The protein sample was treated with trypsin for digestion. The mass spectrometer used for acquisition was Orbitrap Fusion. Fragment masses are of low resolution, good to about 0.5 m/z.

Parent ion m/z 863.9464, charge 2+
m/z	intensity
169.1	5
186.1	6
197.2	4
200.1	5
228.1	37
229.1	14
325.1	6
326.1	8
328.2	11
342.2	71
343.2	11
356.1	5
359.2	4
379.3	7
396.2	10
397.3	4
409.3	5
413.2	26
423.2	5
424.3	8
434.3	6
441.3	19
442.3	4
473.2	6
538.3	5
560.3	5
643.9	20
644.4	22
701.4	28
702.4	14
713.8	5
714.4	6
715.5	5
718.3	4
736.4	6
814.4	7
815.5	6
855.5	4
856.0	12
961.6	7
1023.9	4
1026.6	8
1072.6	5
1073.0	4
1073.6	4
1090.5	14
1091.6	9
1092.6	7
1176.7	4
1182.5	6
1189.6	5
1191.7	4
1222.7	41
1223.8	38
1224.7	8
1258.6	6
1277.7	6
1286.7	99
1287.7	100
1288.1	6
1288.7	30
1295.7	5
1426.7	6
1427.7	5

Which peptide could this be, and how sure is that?
INNVPVEM(+15.99)IPQETAR
Probability: 99%
Lower-ranked matches: none in contention

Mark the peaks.
mz,ion
701.4,y6
814.4,y7
961.6,y8
1090.5,y9
1189.6,y10
1286.7,y11
643.9,y11++
228.1,b2
342.2,b3
441.3,b4
538.3,b5
1026.6,b9
1072.6,y9-H2O
325.1,b3-NH3
423.2,b4-H2O
424.3,b4-NH3
200.1,a2
413.2,a4
442.3,b4 M+1
702.4,y6 M+1
1091.6,y9 M+1
1287.7,y11 M+1

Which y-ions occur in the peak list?
y6, y7, y8, y9, y10 and y11.

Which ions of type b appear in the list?
b2, b3, b4, b5 and b9.

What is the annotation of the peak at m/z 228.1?
Peak at m/z 228.1, assigned b2: the first 2 residues (IN), charge 1+.

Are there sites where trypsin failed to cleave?
The peptide contains none.